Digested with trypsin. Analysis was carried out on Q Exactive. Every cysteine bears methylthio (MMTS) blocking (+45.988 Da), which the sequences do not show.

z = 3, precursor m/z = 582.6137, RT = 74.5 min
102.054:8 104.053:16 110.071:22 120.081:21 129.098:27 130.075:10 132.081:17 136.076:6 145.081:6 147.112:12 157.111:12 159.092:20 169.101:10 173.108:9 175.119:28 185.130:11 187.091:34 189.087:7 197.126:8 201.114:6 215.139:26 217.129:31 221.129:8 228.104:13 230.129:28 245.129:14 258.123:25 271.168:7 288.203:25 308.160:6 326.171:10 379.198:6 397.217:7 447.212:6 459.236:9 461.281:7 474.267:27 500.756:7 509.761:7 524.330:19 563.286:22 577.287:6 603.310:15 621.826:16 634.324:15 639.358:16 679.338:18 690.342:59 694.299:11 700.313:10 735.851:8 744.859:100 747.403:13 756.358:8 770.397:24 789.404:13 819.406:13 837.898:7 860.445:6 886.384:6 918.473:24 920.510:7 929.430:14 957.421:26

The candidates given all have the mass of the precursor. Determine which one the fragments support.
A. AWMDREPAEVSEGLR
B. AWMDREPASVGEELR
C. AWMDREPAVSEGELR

C, that is, AWMDREPAVSEGELR. b and y ion matches: 12 for A, 12 for B and 14 for C.

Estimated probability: 99%
Peak assignments: y1 at 175.119, y2 at 288.203, y4 at 474.267, y5 at 603.310, y6 at 690.342, y7 at 789.404, y8 at 860.445, y11^2 at 621.826, y12^2 at 679.338, y13^2 at 744.859, y14^2 at 837.898, b2 at 258.123, b7 at 886.384, b8 at 957.421, y13-H2O^2 at 735.851, a2 at 230.129, a8 at 929.430, imm E at 102.054, imm M at 104.053, imm W at 159.092